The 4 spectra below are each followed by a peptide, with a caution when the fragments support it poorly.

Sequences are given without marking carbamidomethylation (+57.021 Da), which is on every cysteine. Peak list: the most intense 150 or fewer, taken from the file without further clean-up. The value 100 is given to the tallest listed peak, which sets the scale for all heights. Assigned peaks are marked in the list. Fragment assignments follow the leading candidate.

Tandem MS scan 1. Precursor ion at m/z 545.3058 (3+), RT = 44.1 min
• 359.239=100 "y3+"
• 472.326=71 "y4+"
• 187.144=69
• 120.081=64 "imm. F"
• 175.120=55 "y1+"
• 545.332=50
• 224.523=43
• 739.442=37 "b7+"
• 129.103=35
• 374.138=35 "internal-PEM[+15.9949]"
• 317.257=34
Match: KGIITPEM[+15.9949]EFIAIR
Probability: 0.90
Source protein: Phosphomethylpyrimidine synthase (thiC, P45740); Taxon: Bacillus subtilis; Neutral mass: 1632.896 Da

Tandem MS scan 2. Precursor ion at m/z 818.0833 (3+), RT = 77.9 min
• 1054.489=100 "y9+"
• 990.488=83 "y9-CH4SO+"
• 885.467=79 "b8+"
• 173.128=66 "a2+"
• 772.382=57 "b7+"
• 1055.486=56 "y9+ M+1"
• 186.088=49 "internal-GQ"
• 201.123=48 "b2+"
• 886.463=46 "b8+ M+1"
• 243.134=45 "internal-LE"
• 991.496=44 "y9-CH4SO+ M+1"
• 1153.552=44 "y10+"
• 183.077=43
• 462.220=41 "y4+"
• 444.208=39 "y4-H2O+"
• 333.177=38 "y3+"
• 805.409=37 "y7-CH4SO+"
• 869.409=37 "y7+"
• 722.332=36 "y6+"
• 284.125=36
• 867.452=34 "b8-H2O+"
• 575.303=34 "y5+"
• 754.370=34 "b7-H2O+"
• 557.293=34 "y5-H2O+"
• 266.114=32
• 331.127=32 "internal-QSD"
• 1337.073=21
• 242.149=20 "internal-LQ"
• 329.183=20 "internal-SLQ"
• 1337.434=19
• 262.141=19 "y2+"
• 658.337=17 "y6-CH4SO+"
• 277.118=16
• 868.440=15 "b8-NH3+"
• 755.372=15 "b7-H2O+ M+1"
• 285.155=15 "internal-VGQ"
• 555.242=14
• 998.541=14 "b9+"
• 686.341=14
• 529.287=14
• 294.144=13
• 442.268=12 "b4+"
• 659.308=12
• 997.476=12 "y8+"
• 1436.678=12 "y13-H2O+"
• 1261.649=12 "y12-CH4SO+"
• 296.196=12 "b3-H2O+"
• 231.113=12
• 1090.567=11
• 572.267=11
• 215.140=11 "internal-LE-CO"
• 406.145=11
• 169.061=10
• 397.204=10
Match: ISLQSDQLLEATVGQFM[+15.9949]IEADK
Probability: 0.99
Source protein: Cyclic di-AMP receptor B (darB, O31698); Taxon: Bacillus subtilis; Neutral mass: 2451.228 Da

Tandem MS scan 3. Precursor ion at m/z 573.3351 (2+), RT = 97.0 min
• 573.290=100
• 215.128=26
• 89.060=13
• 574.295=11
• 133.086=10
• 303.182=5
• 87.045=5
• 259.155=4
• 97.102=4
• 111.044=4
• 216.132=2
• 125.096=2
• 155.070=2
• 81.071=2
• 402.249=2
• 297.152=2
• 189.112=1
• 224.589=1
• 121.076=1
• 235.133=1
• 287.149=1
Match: not identified
Neutral mass: 1144.656 Da

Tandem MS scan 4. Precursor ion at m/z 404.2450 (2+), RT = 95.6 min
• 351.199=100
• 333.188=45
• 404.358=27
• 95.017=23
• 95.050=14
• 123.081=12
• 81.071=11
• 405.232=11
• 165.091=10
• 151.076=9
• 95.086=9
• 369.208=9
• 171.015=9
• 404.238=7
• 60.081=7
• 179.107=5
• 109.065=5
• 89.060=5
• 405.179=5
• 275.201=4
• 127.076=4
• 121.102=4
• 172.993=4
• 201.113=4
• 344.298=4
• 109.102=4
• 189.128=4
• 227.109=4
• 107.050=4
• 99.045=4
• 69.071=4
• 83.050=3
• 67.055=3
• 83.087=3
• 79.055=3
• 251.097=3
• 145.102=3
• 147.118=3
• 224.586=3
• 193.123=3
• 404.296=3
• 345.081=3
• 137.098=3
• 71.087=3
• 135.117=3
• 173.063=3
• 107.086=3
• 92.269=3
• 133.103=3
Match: unknown
Neutral mass: 806.475 Da

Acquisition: In terms of species, the sample is from Bacillus subtilis subsp. subtilis str. 168. Digestion: trypsin. MS2 fragmentation method: HCD.